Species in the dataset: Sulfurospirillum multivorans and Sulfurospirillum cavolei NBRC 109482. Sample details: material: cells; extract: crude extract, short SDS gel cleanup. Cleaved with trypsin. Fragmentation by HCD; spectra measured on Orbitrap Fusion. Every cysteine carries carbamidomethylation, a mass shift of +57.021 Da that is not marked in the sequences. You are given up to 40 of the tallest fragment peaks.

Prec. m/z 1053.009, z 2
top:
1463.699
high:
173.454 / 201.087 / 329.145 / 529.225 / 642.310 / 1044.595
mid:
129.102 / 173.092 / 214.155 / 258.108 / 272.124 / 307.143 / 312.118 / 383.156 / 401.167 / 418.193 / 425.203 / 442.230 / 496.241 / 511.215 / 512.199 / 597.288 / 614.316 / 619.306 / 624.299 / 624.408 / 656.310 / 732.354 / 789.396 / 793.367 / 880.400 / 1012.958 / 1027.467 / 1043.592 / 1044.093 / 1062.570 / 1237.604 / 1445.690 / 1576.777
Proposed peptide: AEAEQIPEPLFSHTFTCK (99%)
Modifications: only the fixed ones
Formula: C94H141N23O30S
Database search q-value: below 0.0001
Protein match: Exodeoxyribonuclease III (exoA, A0AA86AMA3)
Organism: Sulfurospirillum multivorans
Precursor neutral mass: 2104.003 Da
Residues whose order the peaks leave open: A1-E2, P7-E8, P9-L10, T14-T16, C17-K18
Matched peaks:
* 129.102 = y1-H2O
* 173.092 = a2
* 201.087 = b2
* 258.108 = EQ internal
* 272.124 = b3
* 307.143 = y2
* 329.145 = AEQ internal
* 383.156 = b4-H2O
* 401.167 = b4
* 442.230 = AEQI internal
* 511.215 = b5-H2O
* 512.199 = b5-NH3
* 529.225 = b5
* 614.316 = a6
* 619.306 = y10²⁺
* 624.299 = b6-H2O
* 642.310 = b6
* 656.310 = y5
* 732.354 = y12²⁺
* 793.367 = y6
* 880.400 = y7
* 1027.467 = y8
* 1237.604 = y10
* 1445.690 = y12-H2O
* 1463.699 = y12
* 1576.777 = y13